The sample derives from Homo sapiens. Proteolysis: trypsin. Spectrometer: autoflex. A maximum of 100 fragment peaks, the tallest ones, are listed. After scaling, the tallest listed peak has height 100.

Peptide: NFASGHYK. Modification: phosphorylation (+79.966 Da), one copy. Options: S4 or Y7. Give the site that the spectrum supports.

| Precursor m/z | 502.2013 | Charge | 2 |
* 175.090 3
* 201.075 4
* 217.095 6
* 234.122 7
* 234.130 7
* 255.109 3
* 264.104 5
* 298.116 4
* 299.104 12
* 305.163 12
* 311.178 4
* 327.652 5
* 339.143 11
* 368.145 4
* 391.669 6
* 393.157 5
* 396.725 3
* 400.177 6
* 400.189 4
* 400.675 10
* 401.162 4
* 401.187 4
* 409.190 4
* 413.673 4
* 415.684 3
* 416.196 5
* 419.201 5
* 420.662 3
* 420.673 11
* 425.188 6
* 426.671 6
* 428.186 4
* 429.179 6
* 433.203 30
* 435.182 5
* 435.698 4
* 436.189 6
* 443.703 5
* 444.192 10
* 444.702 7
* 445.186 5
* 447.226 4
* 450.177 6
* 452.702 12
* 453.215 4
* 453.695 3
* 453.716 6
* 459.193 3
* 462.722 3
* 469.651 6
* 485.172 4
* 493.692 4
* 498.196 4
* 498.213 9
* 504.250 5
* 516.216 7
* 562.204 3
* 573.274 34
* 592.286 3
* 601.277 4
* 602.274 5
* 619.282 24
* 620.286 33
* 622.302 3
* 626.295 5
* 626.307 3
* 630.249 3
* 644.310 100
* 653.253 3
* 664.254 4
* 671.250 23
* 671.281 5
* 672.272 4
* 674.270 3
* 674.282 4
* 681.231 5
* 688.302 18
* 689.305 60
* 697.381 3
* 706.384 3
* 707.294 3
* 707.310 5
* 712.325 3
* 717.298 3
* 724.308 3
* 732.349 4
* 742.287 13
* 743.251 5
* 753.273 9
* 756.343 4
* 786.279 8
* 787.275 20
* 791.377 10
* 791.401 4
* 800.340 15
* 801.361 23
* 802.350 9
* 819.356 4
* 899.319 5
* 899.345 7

The modification lies on S4, hence NFAS(ph)GHYK. Fits S4, not Y7: y3 at 447.226 and y4 at 504.250.

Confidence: 99%
Peak assignments: y3 = 447.226; y4 = 504.250; y5 = 671.250; y6 = 742.287; y7++ = 445.186; y5-H3PO4 = 573.274; y5-H2O = 653.253; y6-H3PO4 = 644.310; y7-H3PO4 = 791.377; b5-H3PO4 = 459.193; a2 = 234.122; a3 = 305.163; prec-H3PO4++ = 453.215; prec-NH3++ = 493.692